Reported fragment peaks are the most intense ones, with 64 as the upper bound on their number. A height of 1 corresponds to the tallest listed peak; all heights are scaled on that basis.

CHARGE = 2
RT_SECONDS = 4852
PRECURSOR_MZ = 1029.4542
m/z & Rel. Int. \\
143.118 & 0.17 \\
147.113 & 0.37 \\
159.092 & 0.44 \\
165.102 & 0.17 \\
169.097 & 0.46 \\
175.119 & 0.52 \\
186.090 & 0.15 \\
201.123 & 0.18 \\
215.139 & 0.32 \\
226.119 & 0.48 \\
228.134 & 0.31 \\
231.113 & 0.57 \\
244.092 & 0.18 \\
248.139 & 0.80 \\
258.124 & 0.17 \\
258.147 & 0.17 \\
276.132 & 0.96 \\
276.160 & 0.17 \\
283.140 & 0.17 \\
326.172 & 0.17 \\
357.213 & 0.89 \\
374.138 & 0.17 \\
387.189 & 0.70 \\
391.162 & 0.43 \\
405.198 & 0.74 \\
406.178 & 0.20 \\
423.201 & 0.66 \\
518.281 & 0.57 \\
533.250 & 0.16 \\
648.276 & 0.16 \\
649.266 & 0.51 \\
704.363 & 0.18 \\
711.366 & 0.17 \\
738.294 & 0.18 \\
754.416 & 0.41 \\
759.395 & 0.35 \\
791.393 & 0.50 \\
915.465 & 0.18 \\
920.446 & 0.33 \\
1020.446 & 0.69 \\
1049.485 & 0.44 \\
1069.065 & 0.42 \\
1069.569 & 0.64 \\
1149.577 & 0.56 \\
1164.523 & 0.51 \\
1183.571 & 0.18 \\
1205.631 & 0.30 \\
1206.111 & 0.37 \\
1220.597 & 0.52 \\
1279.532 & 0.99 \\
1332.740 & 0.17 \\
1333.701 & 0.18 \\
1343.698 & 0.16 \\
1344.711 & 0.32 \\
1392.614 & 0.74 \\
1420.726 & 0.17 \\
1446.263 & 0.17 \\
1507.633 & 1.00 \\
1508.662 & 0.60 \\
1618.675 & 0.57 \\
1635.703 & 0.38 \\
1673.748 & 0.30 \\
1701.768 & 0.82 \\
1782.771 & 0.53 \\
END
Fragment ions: 147.113 (y1), 159.092 (Imm-W), 244.092 (int(QD)), 248.139 (a2), 258.124 (b2-H2O), 258.147 (y2-H2O), 276.132 (b2), 276.160 (y2), 387.189 (y3-H2O), 391.162 (int(FQD)), 405.198 (y3), 406.178 (b3-NH3), 423.201 (b3), 518.281 (y4), 533.250 (b4-H2O), 648.276 (b5-H2O), 649.266 (b5-NH3), 704.363 (y5), 791.393 (y6), 920.446 (y7), 1020.446 (prec-H2O++), 1049.485 (y8), 1164.523 (y9), 1279.532 (y10), 1392.614 (y11), 1507.633 (y12), 1618.675 (y13-NH3), 1635.703 (y13), 1782.771 (b14)
First choice: QFFQDLDDEESWIEEK [0.99]
Mods: none
Molecular formula: C92H128N20O34
Monoisotopic mass: 2056.8902 Da
Explained intensity: 54%
Protein match: Spectrin alpha chain, erythrocytic 1 (SPTA1, P02549)
Taxon: Homo sapiens
Observed mass: 2056.894 Da
Stretches of unproven order: Q1-F2

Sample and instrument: The sample analysed here came from Homo sapiens. Experimental condition: material: lung tissue; clinical group: adjacent non-malignant lung tissue; method: nanoLC-MS/MS, Q Exactive Plus, data-dependent, label-free. MS2 fragmentation method: HCD.